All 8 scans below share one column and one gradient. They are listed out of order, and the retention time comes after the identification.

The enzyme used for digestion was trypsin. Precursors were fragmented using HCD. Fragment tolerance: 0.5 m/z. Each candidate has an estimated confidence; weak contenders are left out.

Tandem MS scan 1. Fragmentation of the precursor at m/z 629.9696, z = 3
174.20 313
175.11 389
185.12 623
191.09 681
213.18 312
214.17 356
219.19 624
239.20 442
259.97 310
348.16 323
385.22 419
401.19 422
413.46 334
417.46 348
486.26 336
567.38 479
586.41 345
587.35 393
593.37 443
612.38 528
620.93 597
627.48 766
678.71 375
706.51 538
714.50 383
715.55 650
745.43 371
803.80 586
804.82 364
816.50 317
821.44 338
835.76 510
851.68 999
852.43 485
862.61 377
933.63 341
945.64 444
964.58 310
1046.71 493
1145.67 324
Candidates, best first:
1. M(ox)AEEAAM(ox)SAIHSPLLER [99%]
Matched peaks:
174.20 313 unassigned
175.11 389 y1+
185.12 623 unassigned
191.09 681 a2+
213.18 312 unassigned
214.17 356 unassigned
219.19 624 b2+
239.20 442 unassigned
259.97 310 unassigned
348.16 323 b3+
385.22 419 unassigned
401.19 422 unassigned
413.46 334 unassigned
417.46 348 y3+
486.26 336 unassigned
567.38 479 unassigned
586.41 345 unassigned
587.35 393 unassigned
593.37 443 unassigned
612.38 528 unassigned
620.93 597 unassigned
627.48 766 y5+
678.71 375 unassigned
706.51 538 y13++
714.50 383 y6+
715.55 650 unassigned
745.43 371 unassigned
803.80 586 unassigned
804.82 364 unassigned
816.50 317 unassigned
821.44 338 unassigned
835.76 510 y15++
851.68 999 y7+
852.43 485 unassigned
862.61 377 unassigned
933.63 341 unassigned
945.64 444 unassigned
964.58 310 y8+
1046.71 493 unassigned
1145.67 324 unassigned
Recorded at 58.1 min

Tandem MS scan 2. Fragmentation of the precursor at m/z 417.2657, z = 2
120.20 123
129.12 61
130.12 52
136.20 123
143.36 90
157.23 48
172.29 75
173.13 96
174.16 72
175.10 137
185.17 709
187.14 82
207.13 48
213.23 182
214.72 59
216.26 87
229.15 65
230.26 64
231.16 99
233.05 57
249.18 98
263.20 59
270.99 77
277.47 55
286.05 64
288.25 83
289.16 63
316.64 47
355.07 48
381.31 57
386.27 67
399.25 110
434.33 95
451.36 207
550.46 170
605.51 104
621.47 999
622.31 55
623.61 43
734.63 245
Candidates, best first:
1. VLAVYIR [99%]
Matched peaks:
120.20 123 unassigned
129.12 61 unassigned
130.12 52 unassigned
136.20 123 imm. Y
143.36 90 unassigned
157.23 48 y1-H2O+
172.29 75 unassigned
173.13 96 unassigned
174.16 72 unassigned
175.10 137 y1+
185.17 709 a2+
187.14 82 unassigned
207.13 48 unassigned
213.23 182 b2+
214.72 59 unassigned
216.26 87 unassigned
229.15 65 unassigned
230.26 64 unassigned
231.16 99 unassigned
233.05 57 unassigned
249.18 98 unassigned
263.20 59 unassigned
270.99 77 unassigned
277.47 55 unassigned
286.05 64 unassigned
288.25 83 y2+
289.16 63 unassigned
316.64 47 unassigned
355.07 48 unassigned
381.31 57 unassigned
386.27 67 unassigned
399.25 110 unassigned
434.33 95 y3-NH3+
451.36 207 y3+
550.46 170 y4+
605.51 104 unassigned
621.47 999 y5+
622.31 55 y5+ isotope
623.61 43 unassigned
734.63 245 y6+
Recorded at 54.5 min

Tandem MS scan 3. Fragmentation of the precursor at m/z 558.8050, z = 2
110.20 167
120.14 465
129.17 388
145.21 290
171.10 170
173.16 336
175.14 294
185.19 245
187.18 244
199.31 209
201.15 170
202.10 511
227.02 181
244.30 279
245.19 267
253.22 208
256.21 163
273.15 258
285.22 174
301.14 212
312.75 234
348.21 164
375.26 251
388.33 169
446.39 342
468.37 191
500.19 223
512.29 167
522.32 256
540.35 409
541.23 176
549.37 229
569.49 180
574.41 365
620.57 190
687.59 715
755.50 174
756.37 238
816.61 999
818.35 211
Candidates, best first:
1. SGGVELQALSR [99%]
Matched peaks:
110.20 167 unassigned
120.14 465 unassigned
129.17 388 unassigned
145.21 290 b2+
171.10 170 unassigned
173.16 336 unassigned
175.14 294 y1+
185.19 245 unassigned
187.18 244 unassigned
199.31 209 unassigned
201.15 170 unassigned
202.10 511 b3+
227.02 181 unassigned
244.30 279 y2-H2O+
245.19 267 unassigned
253.22 208 unassigned
256.21 163 unassigned
273.15 258 a4+
285.22 174 unassigned
301.14 212 b4+
312.75 234 unassigned
348.21 164 unassigned
375.26 251 y3+
388.33 169 unassigned
446.39 342 y4+
468.37 191 unassigned
500.19 223 unassigned
512.29 167 unassigned
522.32 256 unassigned
540.35 409 unassigned
541.23 176 unassigned
549.37 229 unassigned
569.49 180 unassigned
574.41 365 y5+
620.57 190 unassigned
687.59 715 y6+
755.50 174 unassigned
756.37 238 unassigned
816.61 999 y7+
818.35 211 unassigned
Recorded at 51.7 min

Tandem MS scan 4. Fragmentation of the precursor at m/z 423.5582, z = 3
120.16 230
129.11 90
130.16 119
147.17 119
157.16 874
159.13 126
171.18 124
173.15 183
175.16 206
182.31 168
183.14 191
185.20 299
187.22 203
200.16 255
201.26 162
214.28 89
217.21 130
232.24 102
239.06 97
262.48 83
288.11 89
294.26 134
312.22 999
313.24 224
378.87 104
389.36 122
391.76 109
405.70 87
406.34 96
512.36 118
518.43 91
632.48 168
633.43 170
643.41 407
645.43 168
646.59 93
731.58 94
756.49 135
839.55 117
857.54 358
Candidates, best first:
1. AIQVTLSEDHR [99%]
Matched peaks:
120.16 230 unassigned
129.11 90 unassigned
130.16 119 unassigned
147.17 119 unassigned
157.16 874 a2+ or y1-H2O+
159.13 126 unassigned
171.18 124 unassigned
173.15 183 unassigned
175.16 206 y1+
182.31 168 unassigned
183.14 191 unassigned
185.20 299 b2+
187.22 203 unassigned
200.16 255 unassigned
201.26 162 unassigned
214.28 89 y3++
217.21 130 unassigned
232.24 102 unassigned
239.06 97 unassigned
262.48 83 unassigned
288.11 89 unassigned
294.26 134 y2-H2O+
312.22 999 y2+
313.24 224 unassigned
378.87 104 y6++
389.36 122 unassigned
391.76 109 unassigned
405.70 87 unassigned
406.34 96 unassigned
512.36 118 unassigned
518.43 91 unassigned
632.48 168 unassigned
633.43 170 unassigned
643.41 407 y5+
645.43 168 unassigned
646.59 93 unassigned
731.58 94 unassigned
756.49 135 y6+
839.55 117 unassigned
857.54 358 y7+
Recorded at 38.5 min

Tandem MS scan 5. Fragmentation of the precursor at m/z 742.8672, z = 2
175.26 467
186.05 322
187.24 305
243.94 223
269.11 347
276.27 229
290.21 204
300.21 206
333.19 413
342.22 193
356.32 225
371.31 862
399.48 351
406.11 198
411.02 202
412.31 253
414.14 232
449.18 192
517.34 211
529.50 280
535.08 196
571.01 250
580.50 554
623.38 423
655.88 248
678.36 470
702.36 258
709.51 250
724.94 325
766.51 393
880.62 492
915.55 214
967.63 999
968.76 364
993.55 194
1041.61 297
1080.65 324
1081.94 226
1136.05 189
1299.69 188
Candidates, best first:
1. GQM(ox)GQSNGPAGLPVR [99%]
Matched peaks:
175.26 467 y1+
186.05 322 b2+
187.24 305 unassigned
243.94 223 unassigned
269.11 347 unassigned
276.27 229 unassigned
290.21 204 unassigned
300.21 206 unassigned
333.19 413 b3+
342.22 193 unassigned
356.32 225 unassigned
371.31 862 y3+
399.48 351 unassigned
406.11 198 unassigned
411.02 202 unassigned
412.31 253 unassigned
414.14 232 unassigned
449.18 192 unassigned
517.34 211 unassigned
529.50 280 unassigned
535.08 196 unassigned
571.01 250 unassigned
580.50 554 unassigned
623.38 423 unassigned
655.88 248 unassigned
678.36 470 unassigned
702.36 258 b7-NH3+
709.51 250 y7+
724.94 325 unassigned
766.51 393 y8+
880.62 492 y9+
915.55 214 unassigned
967.63 999 y10+
968.76 364 y10+ isotope
993.55 194 unassigned
1041.61 297 unassigned
1080.65 324 unassigned
1081.94 226 unassigned
1136.05 189 unassigned
1299.69 188 y13+
Recorded at 38.9 min

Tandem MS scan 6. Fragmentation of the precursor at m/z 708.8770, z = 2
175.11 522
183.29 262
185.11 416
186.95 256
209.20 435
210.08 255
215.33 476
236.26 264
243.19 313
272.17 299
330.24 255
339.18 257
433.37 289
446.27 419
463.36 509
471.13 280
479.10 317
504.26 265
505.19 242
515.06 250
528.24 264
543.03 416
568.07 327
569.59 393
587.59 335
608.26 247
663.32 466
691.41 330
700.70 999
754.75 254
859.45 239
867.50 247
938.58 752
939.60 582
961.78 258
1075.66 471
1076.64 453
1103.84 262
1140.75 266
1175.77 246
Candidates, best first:
1. ELVHAISYTVER [99%]
Matched peaks:
175.11 522 y1+
183.29 262 unassigned
185.11 416 unassigned
186.95 256 unassigned
209.20 435 unassigned
210.08 255 unassigned
215.33 476 a2+
236.26 264 unassigned
243.19 313 b2+
272.17 299 unassigned
330.24 255 unassigned
339.18 257 unassigned
433.37 289 unassigned
446.27 419 unassigned
463.36 509 unassigned
471.13 280 unassigned
479.10 317 b4+
504.26 265 y4+
505.19 242 unassigned
515.06 250 unassigned
528.24 264 unassigned
543.03 416 unassigned
568.07 327 unassigned
569.59 393 unassigned
587.59 335 unassigned
608.26 247 unassigned
663.32 466 b6+
691.41 330 unassigned
700.70 999 parent-NH3++
754.75 254 unassigned
859.45 239 unassigned
867.50 247 y7+
938.58 752 y8+
939.60 582 unassigned
961.78 258 unassigned
1075.66 471 y9+
1076.64 453 unassigned
1103.84 262 unassigned
1140.75 266 unassigned
1175.77 246 unassigned
Recorded at 56.4 min

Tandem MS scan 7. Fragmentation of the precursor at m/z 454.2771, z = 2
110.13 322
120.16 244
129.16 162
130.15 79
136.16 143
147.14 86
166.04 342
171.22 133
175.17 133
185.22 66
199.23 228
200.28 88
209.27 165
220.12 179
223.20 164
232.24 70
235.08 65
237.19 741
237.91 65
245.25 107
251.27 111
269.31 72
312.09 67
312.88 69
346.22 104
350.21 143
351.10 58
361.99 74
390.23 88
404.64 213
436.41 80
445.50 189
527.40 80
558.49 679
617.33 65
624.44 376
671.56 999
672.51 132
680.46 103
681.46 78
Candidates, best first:
1. VHIIVNGR [99%]
Matched peaks:
110.13 322 imm. H
120.16 244 unassigned
129.16 162 unassigned
130.15 79 unassigned
136.16 143 unassigned
147.14 86 unassigned
166.04 342 unassigned
171.22 133 unassigned
175.17 133 y1+
185.22 66 unassigned
199.23 228 unassigned
200.28 88 unassigned
209.27 165 a2+
220.12 179 unassigned
223.20 164 y4++ or b4-H2O++
232.24 70 y2+
235.08 65 unassigned
237.19 741 b2+
237.91 65 unassigned
245.25 107 unassigned
251.27 111 unassigned
269.31 72 unassigned
312.09 67 unassigned
312.88 69 unassigned
346.22 104 y3+
350.21 143 b3+
351.10 58 unassigned
361.99 74 unassigned
390.23 88 unassigned
404.64 213 unassigned
436.41 80 unassigned
445.50 189 unassigned
527.40 80 unassigned
558.49 679 y5+
617.33 65 unassigned
624.44 376 unassigned
671.56 999 y6+
672.51 132 y6+ isotope
680.46 103 unassigned
681.46 78 unassigned
Recorded at 27.5 min

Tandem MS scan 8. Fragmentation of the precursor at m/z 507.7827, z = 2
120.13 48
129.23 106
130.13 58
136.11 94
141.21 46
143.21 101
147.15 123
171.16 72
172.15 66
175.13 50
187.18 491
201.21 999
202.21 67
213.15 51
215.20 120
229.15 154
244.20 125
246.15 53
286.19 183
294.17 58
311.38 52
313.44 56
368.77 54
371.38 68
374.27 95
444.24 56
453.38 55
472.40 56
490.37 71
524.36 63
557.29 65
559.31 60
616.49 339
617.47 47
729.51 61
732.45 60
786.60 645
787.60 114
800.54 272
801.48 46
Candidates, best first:
1. DIGLGNAGAVK [99%]
Matched peaks:
120.13 48 unassigned
129.23 106 y1-H2O+
130.13 58 unassigned
136.11 94 unassigned
141.21 46 unassigned
143.21 101 unassigned
147.15 123 y1+
171.16 72 unassigned
172.15 66 unassigned
175.13 50 unassigned
187.18 491 unassigned
201.21 999 a2+
202.21 67 unassigned
213.15 51 unassigned
215.20 120 unassigned
229.15 154 b2+
244.20 125 unassigned
246.15 53 y2+
286.19 183 b3+
294.17 58 unassigned
311.38 52 unassigned
313.44 56 unassigned
368.77 54 unassigned
371.38 68 a4+
374.27 95 y4+
444.24 56 unassigned
453.38 55 unassigned
472.40 56 unassigned
490.37 71 unassigned
524.36 63 unassigned
557.29 65 unassigned
559.31 60 y6+
616.49 339 y7+
617.47 47 y7+ isotope
729.51 61 y8+
732.45 60 unassigned
786.60 645 y9+
787.60 114 y9+ isotope
800.54 272 unassigned
801.48 46 unassigned
Recorded at 47.4 min